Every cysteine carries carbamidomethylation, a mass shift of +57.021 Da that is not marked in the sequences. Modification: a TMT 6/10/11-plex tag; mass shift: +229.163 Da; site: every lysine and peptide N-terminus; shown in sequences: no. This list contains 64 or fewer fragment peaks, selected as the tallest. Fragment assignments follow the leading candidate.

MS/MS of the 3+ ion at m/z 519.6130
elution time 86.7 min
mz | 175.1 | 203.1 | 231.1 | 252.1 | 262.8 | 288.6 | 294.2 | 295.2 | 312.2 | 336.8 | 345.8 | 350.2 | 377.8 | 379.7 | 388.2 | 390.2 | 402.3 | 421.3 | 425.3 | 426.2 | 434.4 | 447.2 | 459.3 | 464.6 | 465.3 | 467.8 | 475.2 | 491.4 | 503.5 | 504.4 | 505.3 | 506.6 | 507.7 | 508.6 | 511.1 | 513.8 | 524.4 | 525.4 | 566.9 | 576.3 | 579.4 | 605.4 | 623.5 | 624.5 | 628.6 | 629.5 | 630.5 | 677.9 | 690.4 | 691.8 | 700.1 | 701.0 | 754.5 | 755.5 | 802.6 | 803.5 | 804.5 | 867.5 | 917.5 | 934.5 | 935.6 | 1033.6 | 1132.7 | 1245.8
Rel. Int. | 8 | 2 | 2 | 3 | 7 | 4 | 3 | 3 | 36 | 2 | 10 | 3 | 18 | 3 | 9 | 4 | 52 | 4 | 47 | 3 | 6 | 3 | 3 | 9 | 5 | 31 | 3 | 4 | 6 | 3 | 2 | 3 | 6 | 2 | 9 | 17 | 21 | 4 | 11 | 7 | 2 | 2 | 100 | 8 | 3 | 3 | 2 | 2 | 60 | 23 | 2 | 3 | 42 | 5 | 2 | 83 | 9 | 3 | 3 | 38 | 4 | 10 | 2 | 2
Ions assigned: [(175.1, "y1 +R"), (312.2, "y2 +H"), (425.3, "y3 +L"), (524.4, "y4 +V"), (262.8, "y4²⁺"), (754.5, "y6 +MV"), (377.8, "y6²⁺"), (867.5, "y7 +L"), (434.4, "y7²⁺"), (491.4, "y8²⁺ +N"), (390.2, "b1 +C"), (447.2, "b2 +G"), (576.3, "b3 +E"), (690.4, "b4 +N"), (345.8, "b4²⁺"), (803.5, "b5 +L"), (402.3, "b5²⁺"), (934.5, "b6 +M"), (467.8, "b6²⁺"), (1033.6, "b7 +V"), (566.9, "b8²⁺ +V"), (1245.8, "b9 +L"), (691.8, "b10²⁺ +H"), (294.2, "y2-H2O"), (623.5, "y5 or b9²⁺"), (513.8, "precursor-H2O³⁺"), (426.2, "y3 isotope"), (525.4, "y4 isotope"), (755.5, "y6 isotope"), (804.5, "b5 isotope"), (935.6, "b6 isotope")]
Call: CGENLMVVLHR, probability 0.99
PTMs: only the fixed ones; Monoisotopic mass: 1555.8166 Da; Error: +0.4 ppm; Cleavages seen: 10 of 10; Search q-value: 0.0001; Protein match: Integrator complex subunit 10 (INTS10, Q9NVR2); Position in protein: 686-696; Protein's organism: Homo sapiens

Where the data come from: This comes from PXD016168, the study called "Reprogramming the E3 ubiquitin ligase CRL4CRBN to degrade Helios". The origin of the sample is Homo sapiens. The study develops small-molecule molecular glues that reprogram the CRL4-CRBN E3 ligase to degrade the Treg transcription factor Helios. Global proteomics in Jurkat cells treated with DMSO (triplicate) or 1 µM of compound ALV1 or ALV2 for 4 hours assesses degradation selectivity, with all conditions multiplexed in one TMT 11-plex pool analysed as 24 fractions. Conditions of this sample: run type: fraction series; strain: Jurkat; material: cells; health: T-cell acute lymphoblastic leukemia cell line; time: 4 hours; tmt channels: vehicle (DMSO) x3, ALV1 1 µM, ALV2 1 µM; fraction: 19. The proteins were cleaved with trypsin. Data were collected with CID fragmentation on Orbitrap Fusion Lumos. MS2 resolution: low (0.5 m/z tolerance).